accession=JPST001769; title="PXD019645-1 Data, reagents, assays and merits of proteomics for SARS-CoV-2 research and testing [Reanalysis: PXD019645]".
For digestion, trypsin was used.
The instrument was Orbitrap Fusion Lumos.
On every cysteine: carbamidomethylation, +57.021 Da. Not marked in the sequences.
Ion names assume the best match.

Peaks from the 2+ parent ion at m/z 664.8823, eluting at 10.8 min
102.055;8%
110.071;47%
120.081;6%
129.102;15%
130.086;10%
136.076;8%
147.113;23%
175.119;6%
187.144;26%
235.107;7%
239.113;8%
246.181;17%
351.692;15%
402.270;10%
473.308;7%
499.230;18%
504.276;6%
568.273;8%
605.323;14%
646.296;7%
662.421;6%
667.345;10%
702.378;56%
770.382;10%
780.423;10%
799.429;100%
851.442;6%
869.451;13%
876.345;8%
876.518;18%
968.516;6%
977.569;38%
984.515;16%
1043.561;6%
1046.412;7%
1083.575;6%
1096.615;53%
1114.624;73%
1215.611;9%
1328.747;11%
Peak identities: 147.113 y1+, 246.181 y2+, 402.270 y4+, 662.421 y6+, 876.518 y8+, 977.569 y9+, 1114.624 y10+, 568.273 b5+, 667.345 b6+, 780.423 b7+, 984.515 b9+, 1083.575 b10+, 129.102 y1-H2O+, 130.086 y1-NH3+, 1096.615 y10-H2O+, 187.144 a2+, 1328.747 precursor+, 239.113 HT internal, 110.071 immonium H, 120.081 immonium F
Rank 1: TIHTDVLFGVVK (confidence 80%); or TLHTDVLFGVVK (confidence 20%)
Precursor neutral mass: 1327.750 Da